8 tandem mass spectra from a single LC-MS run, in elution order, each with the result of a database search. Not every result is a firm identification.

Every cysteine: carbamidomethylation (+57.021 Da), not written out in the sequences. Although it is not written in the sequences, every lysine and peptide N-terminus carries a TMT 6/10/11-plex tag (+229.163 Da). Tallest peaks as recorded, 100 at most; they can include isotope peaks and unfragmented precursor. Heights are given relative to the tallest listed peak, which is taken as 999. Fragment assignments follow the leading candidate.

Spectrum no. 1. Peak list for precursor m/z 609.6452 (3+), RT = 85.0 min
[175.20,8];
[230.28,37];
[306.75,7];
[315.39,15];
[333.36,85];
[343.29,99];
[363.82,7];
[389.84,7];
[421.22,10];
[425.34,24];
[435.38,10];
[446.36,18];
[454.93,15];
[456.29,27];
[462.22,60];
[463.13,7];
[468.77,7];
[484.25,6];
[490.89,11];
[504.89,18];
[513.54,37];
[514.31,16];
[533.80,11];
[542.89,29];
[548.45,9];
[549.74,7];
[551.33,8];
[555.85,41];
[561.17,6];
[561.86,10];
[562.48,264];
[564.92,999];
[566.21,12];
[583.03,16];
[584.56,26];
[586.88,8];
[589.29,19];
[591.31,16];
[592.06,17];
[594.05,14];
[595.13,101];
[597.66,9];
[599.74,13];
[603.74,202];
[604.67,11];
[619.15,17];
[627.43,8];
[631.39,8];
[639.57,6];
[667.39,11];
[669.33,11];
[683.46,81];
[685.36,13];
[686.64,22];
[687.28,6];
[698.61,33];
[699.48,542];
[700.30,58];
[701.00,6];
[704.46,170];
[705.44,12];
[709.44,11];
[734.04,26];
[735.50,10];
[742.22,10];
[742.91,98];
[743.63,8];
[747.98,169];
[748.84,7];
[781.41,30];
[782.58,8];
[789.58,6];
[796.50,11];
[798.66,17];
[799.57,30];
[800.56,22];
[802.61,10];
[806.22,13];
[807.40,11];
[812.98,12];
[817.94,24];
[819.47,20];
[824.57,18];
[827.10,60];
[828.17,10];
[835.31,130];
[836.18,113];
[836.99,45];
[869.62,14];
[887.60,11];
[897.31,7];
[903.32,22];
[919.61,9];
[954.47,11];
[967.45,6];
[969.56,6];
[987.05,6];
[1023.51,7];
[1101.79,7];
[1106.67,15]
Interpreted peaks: nothing assigned
Proposed sequence: not identified

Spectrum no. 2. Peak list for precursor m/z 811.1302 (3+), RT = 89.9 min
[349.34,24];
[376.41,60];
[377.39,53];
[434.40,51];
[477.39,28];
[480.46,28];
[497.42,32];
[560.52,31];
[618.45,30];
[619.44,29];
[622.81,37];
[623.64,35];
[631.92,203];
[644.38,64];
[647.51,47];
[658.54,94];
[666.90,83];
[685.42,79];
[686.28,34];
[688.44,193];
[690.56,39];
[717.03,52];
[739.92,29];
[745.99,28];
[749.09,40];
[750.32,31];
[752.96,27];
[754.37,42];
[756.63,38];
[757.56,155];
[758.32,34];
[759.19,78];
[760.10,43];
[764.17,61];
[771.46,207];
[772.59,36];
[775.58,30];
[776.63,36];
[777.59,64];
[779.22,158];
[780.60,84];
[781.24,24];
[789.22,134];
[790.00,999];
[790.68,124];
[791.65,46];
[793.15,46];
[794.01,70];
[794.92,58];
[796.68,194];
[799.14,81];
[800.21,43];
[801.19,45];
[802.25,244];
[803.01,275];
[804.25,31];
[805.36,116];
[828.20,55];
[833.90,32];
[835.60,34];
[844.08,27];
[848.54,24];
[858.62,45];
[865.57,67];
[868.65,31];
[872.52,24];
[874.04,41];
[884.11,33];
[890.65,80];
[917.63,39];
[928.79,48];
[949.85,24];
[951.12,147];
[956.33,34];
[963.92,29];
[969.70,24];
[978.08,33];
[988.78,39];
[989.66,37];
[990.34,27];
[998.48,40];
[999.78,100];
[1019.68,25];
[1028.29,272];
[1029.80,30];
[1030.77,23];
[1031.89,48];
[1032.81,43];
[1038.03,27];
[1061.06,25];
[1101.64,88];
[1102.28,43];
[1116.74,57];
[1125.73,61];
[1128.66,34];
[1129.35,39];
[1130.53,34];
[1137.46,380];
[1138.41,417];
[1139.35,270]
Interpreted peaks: 376.41 y1 | 477.39 y2 | 690.56 y4 | 890.65 y6 | 1138.41 y8 | 951.12 y14++ | 999.78 y15++ | 666.90 y15+++ | 1028.29 y16++ | 434.40 b2 | 685.42 b5 | 771.46 b11++ | 805.36 p-H2O+++ | 686.28 b5 13C | 1139.35 y8 13C
Proposed sequence: FGPPGPPGKPEISNVTK + a sodium ion in place of a proton (+21.982 Da) (site open) - 0.90

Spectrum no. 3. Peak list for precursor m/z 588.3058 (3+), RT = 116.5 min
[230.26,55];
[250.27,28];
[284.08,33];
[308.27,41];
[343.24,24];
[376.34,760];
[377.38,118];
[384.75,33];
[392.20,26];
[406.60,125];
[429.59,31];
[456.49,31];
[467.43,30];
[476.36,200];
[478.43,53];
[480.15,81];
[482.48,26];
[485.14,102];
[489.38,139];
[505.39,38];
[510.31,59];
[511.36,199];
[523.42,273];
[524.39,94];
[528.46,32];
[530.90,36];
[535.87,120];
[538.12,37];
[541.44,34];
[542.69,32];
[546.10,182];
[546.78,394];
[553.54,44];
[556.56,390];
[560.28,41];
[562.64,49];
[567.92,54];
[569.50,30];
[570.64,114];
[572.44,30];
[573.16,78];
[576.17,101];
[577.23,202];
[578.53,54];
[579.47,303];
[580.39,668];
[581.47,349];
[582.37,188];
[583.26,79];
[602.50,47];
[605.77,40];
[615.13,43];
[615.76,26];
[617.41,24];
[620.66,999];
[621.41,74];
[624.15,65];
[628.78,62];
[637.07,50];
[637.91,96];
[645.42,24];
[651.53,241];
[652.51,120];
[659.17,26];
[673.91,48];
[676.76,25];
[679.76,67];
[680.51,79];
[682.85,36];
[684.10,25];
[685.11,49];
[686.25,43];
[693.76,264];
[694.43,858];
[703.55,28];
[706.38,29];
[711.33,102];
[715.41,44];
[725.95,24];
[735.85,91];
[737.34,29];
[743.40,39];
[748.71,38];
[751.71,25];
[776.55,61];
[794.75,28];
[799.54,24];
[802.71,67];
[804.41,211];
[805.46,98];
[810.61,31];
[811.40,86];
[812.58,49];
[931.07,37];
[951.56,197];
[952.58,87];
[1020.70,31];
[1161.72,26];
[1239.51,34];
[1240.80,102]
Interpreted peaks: 376.34 y1 | 523.42 y2 | 580.39 y3 | 651.53 y4 | 811.40 y5 | 406.60 y5++ | 480.15 y6++ | 602.50 y8++ | 343.24 b1 | 804.41 b5 | 951.56 b6 | 476.36 b6++ | 556.56 b7++ | 620.66 b9++ | 693.76 b10++ | 505.39 y2-H2O | 377.38 y1 13C | 524.39 y2 13C | 652.51 y4 13C | 805.46 b5 13C | 812.58 y5 13C | 952.58 b6 13C
Proposed sequence: ITDNMFCAGFK selected as M+1 - 0.99

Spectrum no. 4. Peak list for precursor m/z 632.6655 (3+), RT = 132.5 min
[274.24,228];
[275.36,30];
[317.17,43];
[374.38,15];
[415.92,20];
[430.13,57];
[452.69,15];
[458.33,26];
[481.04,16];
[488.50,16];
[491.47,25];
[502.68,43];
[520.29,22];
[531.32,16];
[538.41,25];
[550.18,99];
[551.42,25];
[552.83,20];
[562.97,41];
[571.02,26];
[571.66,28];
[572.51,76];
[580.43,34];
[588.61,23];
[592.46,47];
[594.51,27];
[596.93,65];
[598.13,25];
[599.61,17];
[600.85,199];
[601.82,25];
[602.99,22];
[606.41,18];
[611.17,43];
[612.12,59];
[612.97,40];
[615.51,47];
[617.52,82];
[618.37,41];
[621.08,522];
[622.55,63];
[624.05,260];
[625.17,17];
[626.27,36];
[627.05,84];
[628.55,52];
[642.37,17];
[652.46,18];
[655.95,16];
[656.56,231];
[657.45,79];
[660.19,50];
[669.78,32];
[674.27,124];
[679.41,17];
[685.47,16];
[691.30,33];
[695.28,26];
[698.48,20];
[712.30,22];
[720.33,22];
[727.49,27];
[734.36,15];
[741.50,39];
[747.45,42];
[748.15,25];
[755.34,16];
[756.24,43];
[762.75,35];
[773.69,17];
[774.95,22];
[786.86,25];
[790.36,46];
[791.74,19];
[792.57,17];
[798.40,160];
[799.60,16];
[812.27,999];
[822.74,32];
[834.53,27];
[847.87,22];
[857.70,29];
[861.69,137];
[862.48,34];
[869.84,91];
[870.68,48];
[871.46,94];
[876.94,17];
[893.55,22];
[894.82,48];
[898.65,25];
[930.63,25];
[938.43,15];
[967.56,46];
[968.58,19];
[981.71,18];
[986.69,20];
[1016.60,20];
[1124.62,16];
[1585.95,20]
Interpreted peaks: nothing assigned
Proposed sequence: none found

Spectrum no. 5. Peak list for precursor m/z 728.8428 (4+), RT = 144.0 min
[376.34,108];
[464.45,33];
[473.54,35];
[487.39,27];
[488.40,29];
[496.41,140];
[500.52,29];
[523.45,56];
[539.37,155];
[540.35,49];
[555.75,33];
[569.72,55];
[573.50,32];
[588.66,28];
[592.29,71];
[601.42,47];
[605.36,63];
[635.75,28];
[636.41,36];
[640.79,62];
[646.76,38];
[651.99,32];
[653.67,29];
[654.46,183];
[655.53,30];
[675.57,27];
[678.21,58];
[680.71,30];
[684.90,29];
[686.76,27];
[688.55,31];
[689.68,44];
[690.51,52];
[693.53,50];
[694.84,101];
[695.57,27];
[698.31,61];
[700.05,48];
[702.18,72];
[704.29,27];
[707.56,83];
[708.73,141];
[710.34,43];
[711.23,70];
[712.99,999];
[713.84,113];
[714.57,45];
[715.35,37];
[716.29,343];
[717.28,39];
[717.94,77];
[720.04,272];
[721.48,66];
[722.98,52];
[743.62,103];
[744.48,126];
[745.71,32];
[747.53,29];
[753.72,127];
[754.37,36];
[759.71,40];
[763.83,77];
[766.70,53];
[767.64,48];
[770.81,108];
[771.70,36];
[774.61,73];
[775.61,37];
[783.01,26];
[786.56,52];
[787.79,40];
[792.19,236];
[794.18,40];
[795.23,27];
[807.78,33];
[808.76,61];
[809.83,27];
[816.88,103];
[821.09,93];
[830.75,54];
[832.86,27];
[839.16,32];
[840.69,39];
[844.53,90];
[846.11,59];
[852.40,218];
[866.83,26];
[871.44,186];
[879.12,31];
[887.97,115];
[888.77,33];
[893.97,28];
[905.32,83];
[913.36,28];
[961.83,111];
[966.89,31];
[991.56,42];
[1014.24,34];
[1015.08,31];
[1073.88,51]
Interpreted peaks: 376.34 y1 | 539.37 y2 | 654.46 y3 | 694.84 y10++ | 743.62 y11++ | 816.88 y12++ | 852.40 y13++ | 961.83 y15++ | 488.40 b2 | 601.42 b3 | 716.29 b4 | 844.53 b5 | 991.56 b6 | 496.41 b6++ | 636.41 y3-H2O | 887.97 y14++ or b13++ | 540.35 y2 13C | 655.53 y3 13C | 717.28 b4 13C
Proposed sequence: EEIDQM(ox)FAAFPPDVTGNLDYK, carrying a calcium ion in place of two protons (+37.947 Da) at an undetermined site - 0.90

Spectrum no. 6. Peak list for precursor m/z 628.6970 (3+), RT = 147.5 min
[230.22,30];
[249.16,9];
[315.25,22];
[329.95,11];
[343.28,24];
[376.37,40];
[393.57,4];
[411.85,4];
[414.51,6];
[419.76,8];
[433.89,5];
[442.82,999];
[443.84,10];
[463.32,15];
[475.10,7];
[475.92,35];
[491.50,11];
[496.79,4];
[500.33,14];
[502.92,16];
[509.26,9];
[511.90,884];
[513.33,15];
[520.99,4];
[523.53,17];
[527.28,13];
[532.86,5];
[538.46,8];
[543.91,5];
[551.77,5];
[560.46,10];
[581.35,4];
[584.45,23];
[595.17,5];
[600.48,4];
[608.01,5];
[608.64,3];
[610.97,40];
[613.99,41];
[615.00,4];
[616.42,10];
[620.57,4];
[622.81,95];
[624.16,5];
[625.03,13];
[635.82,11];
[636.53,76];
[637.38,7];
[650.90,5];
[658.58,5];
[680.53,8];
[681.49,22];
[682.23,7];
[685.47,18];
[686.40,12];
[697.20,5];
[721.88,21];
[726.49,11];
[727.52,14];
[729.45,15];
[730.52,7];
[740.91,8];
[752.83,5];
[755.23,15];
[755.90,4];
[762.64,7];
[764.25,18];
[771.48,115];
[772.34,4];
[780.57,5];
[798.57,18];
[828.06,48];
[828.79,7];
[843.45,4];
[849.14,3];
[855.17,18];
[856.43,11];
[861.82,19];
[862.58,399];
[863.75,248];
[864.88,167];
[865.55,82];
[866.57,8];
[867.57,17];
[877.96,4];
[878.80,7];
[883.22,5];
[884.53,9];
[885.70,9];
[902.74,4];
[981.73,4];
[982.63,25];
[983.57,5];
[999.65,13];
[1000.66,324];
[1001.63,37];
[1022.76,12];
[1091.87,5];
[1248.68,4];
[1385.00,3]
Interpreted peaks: 376.37 y1 | 636.53 y3 | 862.58 y5 | 721.88 y11++ | 771.48 y12++ | 343.28 b1 | 584.45 b4 | 442.82 b7++ | 511.90 b8++ | 681.49 b11++ | 982.63 y6-NH3 | 315.25 a1 | 622.81 p-H2O+++ | 637.38 y3 13C | 863.75 y5 13C | 983.57 y6-NH3 13C
Proposed sequence: IVAATLSDPELFK with a sodium ion in place of a proton (+21.982 Da); the site is not settled - 0.90

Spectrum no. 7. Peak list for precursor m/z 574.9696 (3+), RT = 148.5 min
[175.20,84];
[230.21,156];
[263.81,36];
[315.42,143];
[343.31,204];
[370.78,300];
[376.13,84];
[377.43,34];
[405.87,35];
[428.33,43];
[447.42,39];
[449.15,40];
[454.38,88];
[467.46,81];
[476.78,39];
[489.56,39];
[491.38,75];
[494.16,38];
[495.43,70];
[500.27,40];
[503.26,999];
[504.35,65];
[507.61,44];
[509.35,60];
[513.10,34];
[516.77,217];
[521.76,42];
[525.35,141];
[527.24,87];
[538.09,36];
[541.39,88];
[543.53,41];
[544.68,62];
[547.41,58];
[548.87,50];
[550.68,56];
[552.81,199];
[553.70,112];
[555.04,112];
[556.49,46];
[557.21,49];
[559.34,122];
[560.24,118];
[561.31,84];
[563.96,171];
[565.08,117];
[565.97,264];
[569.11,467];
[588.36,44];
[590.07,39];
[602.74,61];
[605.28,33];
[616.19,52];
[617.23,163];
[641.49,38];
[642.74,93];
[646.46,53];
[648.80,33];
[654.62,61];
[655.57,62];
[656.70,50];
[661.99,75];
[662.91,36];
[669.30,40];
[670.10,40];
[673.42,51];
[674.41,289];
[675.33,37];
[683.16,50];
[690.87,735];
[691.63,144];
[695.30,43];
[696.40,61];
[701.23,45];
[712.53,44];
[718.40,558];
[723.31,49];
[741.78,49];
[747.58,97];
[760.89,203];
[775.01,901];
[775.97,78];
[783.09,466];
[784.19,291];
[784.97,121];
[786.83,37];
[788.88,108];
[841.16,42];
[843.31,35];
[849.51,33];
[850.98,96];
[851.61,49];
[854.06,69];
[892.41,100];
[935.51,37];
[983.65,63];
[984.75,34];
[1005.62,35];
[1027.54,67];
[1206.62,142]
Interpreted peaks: 175.20 y1 | 605.28 y5 | 718.40 y6 | 428.33 y7++ | 476.78 y8++ | 525.35 y9++ | 642.74 y11++ | 690.87 y12++ | 343.31 b1 | 527.24 b3 | 674.41 b4 | 1005.62 b7 | 503.26 b7++ | 775.01 b12++ | 509.35 b3-H2O | 569.11 p-H2O+++ | 675.33 b4 13C
Proposed sequence: IPSFPPDLGFPER with a sodium ion in place of a proton (+21.982 Da) (unlocalised) - 0.90

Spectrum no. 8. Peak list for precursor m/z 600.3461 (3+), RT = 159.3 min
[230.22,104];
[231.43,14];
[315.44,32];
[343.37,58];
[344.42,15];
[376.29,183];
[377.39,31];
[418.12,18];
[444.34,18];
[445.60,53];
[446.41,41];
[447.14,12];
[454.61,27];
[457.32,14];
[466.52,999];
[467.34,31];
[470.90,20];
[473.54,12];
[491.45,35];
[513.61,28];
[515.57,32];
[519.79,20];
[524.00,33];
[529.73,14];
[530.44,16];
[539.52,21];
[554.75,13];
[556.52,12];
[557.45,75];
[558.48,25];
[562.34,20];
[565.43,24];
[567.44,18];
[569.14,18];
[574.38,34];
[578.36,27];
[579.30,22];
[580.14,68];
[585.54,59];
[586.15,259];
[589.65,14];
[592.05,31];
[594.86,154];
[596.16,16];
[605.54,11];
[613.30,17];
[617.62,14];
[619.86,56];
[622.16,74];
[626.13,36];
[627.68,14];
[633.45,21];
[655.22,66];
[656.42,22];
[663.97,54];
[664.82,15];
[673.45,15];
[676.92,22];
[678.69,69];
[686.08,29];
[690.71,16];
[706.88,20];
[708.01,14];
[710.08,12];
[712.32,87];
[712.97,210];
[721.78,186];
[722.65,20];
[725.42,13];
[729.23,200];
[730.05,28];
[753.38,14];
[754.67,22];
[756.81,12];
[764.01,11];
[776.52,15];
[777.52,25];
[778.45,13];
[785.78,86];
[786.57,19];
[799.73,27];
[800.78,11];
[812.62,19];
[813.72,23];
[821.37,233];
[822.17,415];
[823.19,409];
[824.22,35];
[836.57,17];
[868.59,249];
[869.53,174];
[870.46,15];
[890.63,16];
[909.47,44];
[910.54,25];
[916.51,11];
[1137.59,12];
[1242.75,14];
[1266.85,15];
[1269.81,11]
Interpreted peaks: 376.29 y1 | 466.52 y6++ | 524.00 y7++ | 622.16 y9++ | 678.69 y10++ | 729.23 y11++ | 557.45 b3 | 868.59 b6 | 712.32 b11++ | 539.52 b3-H2O | 315.44 a1 | 377.39 y1 13C | 558.48 b3 13C | 869.53 b6 13C
Proposed sequence: ITLPVDFVTADK + a sodium ion in place of a proton (+21.982 Da) (site open) - 0.90

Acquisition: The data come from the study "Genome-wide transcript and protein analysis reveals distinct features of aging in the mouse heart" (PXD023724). Sample from Mus musculus. Cross-sectional aging study of hearts from genetically diverse Diversity Outbred mice at 6, 12 and 18 months of age, combining transcriptome and TMT proteome data to find age-related changes and genetic loci modulating them. Ten mice of mixed age and sex were labelled per TMT 10-plex batch, and each batch was fractionated. Conditions of this sample: strain: Diversity Outbred; material: heart; mixed in run: 10 mice of ages 6, 12 and 18 months, both sexes. Cleavage enzyme: trypsin. For these measurements the instrument was Orbitrap Fusion and fragmentation was done by CID. Fragments were measured at unit resolution, so match them within 0.5 m/z.